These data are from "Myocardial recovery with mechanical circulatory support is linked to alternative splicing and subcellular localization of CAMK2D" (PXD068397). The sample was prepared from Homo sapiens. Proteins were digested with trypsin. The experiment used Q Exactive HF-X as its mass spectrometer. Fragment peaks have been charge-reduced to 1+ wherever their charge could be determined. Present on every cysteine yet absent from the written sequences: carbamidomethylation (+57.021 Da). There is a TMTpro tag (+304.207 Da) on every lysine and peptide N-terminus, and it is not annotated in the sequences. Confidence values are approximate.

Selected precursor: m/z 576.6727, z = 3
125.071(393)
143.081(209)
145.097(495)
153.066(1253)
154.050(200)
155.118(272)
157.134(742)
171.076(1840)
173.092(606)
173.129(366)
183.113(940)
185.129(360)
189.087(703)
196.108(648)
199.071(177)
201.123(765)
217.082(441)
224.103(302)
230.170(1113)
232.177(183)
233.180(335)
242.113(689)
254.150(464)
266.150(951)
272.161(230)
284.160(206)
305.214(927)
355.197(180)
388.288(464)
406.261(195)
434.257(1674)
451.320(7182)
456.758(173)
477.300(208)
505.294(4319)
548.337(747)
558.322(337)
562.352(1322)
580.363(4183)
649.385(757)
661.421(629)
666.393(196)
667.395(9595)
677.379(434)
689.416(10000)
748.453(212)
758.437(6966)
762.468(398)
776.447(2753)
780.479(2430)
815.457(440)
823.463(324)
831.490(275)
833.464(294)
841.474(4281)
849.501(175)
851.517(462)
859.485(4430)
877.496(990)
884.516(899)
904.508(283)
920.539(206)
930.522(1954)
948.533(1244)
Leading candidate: EAALSTALSEK [0.99]
Matched peaks:
143.081	internal-AA
145.097	internal-TA-CO
157.134	internal-AL-CO
171.076	internal-ST-H2O
173.092	internal-TA
173.129	internal-LS-CO
183.113	internal-LS-H2O
185.129	internal-AL
189.087	internal-ST
199.071	internal-SE-H2O
201.123	internal-LS
217.082	internal-SE
254.150	internal-ALS-H2O
272.161	internal-ALS
305.214	tag ion
406.261	a1
434.257	b1
451.320	y1
477.300	a2
505.294	b2
548.337	a3
558.322	b3-H2O
562.352	y2-H2O
580.363	y2
649.385	y3-H2O
661.421	a4
667.395	y3
689.416	b4
748.453	a5
758.437	b5-H2O
762.468	y4-H2O
776.447	b5
780.479	y4
849.501	a6
851.517	y5
859.485	b6-H2O
877.496	b6
920.539	a7
930.522	b7-H2O
948.533	b7